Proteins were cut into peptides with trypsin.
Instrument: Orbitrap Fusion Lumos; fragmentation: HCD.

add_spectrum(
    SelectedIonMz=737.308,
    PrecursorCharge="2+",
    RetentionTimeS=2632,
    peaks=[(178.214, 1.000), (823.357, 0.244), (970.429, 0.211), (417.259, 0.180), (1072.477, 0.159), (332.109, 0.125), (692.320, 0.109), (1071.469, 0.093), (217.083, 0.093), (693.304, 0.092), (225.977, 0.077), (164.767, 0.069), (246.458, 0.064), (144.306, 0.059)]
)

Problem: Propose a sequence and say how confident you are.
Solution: SEDATFMC(cam)DK(gg)R
Probability: 0.99
Also possible: -

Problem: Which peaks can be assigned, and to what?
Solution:
417.259  y2
692.320  y4
823.357  y5
970.429  y6
1071.469  y7
217.083  b2
332.109  b3

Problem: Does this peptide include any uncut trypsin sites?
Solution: None were missed.

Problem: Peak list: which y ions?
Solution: y2, y4, y5, y6 and y7.